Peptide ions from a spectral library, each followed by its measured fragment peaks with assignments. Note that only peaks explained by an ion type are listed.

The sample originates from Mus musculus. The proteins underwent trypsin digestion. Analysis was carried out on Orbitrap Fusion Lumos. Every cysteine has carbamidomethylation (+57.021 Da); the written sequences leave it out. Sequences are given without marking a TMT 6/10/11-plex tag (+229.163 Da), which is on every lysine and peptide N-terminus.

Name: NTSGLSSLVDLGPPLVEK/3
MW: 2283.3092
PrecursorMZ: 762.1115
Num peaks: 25
155.082 11 internal-GP
183.150 19 internal-PL-CO
201.124 15 internal-LS
211.144 14 internal-PL
230.171 100 intact tag
252.135 18 internal-GPP
376.277 83 y1
445.262 12 b2
456.292 34 y6 2+
505.319 52 y2
532.294 13 b3
589.315 48 b4
604.388 46 y3
702.400 37 b5
717.472 17 y4
771.421 11 b6-H2O
789.431 18 b6
814.525 40 y5
858.453 44 b7-H2O
876.462 31 b7
911.577 34 y6
968.598 15 y7
971.538 12 b8-H2O
989.547 16 b8
1203.643 26 b10
Assignment confidence: near certain

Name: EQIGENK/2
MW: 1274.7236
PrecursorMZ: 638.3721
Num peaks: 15
230.171 100 intact tag
331.219 13 a1
359.214 21 b1
376.276 16 y1
459.277 6 a2
487.272 28 b2
490.320 13 y2
572.362 9 a3
600.356 9 b3
657.378 7 b4
676.384 19 y4
786.421 9 b5
789.469 9 y5
900.463 4 b6
917.526 5 y6
Assignment confidence: near certain

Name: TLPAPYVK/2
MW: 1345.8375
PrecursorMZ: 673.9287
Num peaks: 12
136.076 9 Imm-Y
230.171 100 intact tag
303.223 10 a1
331.219 28 b1
376.276 39 y1
416.308 8 a2
444.302 17 b2
475.344 7 y2
513.360 18 a3
612.392 7 b4
735.461 27 y4
903.549 16 y6
Assignment confidence: near certain

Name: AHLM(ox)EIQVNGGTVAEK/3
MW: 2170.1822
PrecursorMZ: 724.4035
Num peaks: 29
230.171 39 intact tag
276.180 30 b3 2+
277.086 6 internal-M(ox)E
301.208 17 b1
349.698 67 b4 2+
376.277 44 y1
390.171 7 internal-LM(ox)E
410.273 14 a2
414.219 100 b5 2+
438.267 74 b2
470.761 19 b6 2+
505.320 37 y2
523.357 8 a3
534.791 14 b7 2+
551.352 40 b3
576.357 70 y3
634.389 13 b4-CH4SO
675.426 24 y4
698.388 12 b4
763.432 26 b5-CH4SO
776.474 9 y5
799.436 7 a5
827.431 22 b5
833.495 9 y6
876.516 9 b6-CH4SO
890.517 15 y7
940.515 12 b6
1004.565 19 y8
1103.631 6 y9
Assignment confidence: near certain

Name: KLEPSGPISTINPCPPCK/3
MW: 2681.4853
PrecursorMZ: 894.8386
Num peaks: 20
230.170 59 intact tag
317.183 8 y3 2+
365.710 32 y4 2+
376.276 19 y1
415.282 36 b3 2+
498.318 10 b5-H2O 2+
507.323 24 b5 2+
526.830 9 b6-H2O 2+
535.834 32 b6 2+
536.307 13 y2
587.429 16 b1
633.360 48 y3
640.903 23 b8 2+
675.413 13 b9-H2O 2+
684.419 9 b9 2+
725.939 20 b10-H2O 2+
730.412 100 y4
829.555 42 b3
987.495 11 y6
1070.663 17 b6
Assignment confidence: near certain

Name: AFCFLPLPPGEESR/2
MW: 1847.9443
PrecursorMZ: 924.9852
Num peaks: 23
120.081 22 Imm-F
158.093 11 y1-NH3
175.119 17 y1
230.171 100 intact tag
262.151 16 y2
273.213 24 a1
284.125 6 internal-PGE
301.208 34 b1
308.107 9 internal-FC
381.178 9 internal-PPGE
391.194 8 y3
420.282 8 a2
448.276 19 b2
580.312 18 a3
608.307 41 b3
674.312 6 y6
727.381 17 a4
754.337 24 y7-NH3
755.376 23 b4
771.364 17 y7
840.462 7 a5
868.459 25 b5
981.500 28 y9
Assignment confidence: near certain